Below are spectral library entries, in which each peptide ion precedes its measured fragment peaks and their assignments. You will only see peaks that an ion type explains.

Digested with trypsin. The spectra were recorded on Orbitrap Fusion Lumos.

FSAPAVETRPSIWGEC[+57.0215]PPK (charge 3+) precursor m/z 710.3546
120.081:0.277 (immonium F)
129.102:0.017 (y1-H2O)
133.042:0.036 (immonium C(cam))
141.102:0.118 (internal AP-CO)
147.112:0.020 (y1)
159.091:0.024 (immonium W)
169.097:0.135 (internal AP)
207.113:0.088 (a2)
217.097:0.347 (b2-H2O)
226.154:0.021 (y2-H2O)
235.107:0.059 (b2)
240.134:0.021 (internal APA)
244.165:0.098 (y2)
268.165:0.025 (internal PAV)
288.133:0.110 (b3-H2O)
323.207:0.033 (y3-H2O)
341.217:0.433 (y3)
397.207:0.015 (internal PAVE)
428.686:0.013 (y7-NH3 2+)
484.226:0.011 (y4-NH3)
501.249:0.087 (y4)
654.356:0.032 (internal PAVETR)
687.309:0.054 (y6)
873.394:0.032 (y7)
947.968:0.091 (y17 2+)
1170.572:0.034 (y10)
1427.709:0.169 (y12)
1538.727:0.019 (y13-H2O)
1556.751:0.267 (y13)
1655.816:0.503 (y14)
1726.854:0.554 (y15)
1805.900:0.024 (y16-H2O)
1823.905:1.000 (y16)
1981.971:0.149 (y18)
Confidence: 0.99

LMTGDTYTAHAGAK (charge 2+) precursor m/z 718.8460
110.071:0.056 (immonium H)
129.101:0.113 (y1-H2O)
130.085:0.088 (y1-NH3)
147.112:0.064 (y1)
217.136:1.000 (a2)
233.095:0.106 (internal MT)
245.131:0.402 (b2)
274.102:0.185 (internal TGD)
275.170:0.142 (y3)
346.209:0.184 (y4)
483.264:0.415 (y5)
554.302:0.218 (y6)
596.783:0.094 (y12 2+)
653.291:0.109 (y13-H2O 2+)
655.349:0.522 (y7)
818.413:0.383 (y8)
919.459:0.329 (y9)
1091.513:0.519 (y11)
1174.541:0.109 (y12-H2O)
1192.549:0.897 (y12)
Confidence: 0.99

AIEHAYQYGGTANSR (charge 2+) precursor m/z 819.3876
110.071:0.325 (immonium H)
136.076:0.097 (immonium Y)
157.133:0.144 (a2)
175.119:0.061 (y1)
181.108:0.044 (internal HA-CO)
185.128:0.078 (b2)
209.103:0.189 (internal HA)
235.106:0.030 (internal AY)
239.113:0.040 (internal EH-CO)
249.098:0.100 (internal EH-H2O)
267.108:0.212 (internal EH)
320.135:0.060 (internal EHA-H2O)
338.145:0.145 (internal EHA)
451.230:0.269 (b4)
494.274:0.141 (a5)
522.266:0.299 (b5)
605.304:0.044 (y6)
657.333:0.029 (a6)
662.320:0.246 (y7)
662.801:0.162 (y12 2+)
685.327:0.080 (b6)
727.326:0.029 (y13 2+)
808.357:0.031 (y8-NH3)
810.879:0.039 (parent-NH3 2+)
813.382:0.043 (b7)
825.383:0.423 (y8)
935.432:0.028 (y9-H2O)
936.426:0.091 (y9-NH3)
953.439:0.426 (y9)
1099.487:0.055 (y10-NH3)
1116.503:1.000 (y10)
1187.541:0.813 (y11)
1306.600:0.069 (y12-H2O)
1324.605:0.115 (y12)
Confidence: 0.99

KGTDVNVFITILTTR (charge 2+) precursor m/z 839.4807
175.119:0.676 (y1)
186.124:0.482 (b2)
276.167:0.231 (y2)
287.171:0.374 (b3)
360.190:0.216 (y3-NH3)
377.215:0.552 (y3)
384.186:0.471 (b4-H2O)
402.198:1.000 (b4)
473.273:0.689 (y4-NH3)
483.260:0.343 (b5-H2O)
490.297:0.597 (y4)
501.265:0.514 (b5)
598.282:0.385 (b6-NH3)
603.383:0.287 (y5)
615.305:0.316 (b6)
697.351:0.210 (b7-NH3)
704.429:0.405 (y6)
714.375:0.382 (b7)
Confidence: 0.99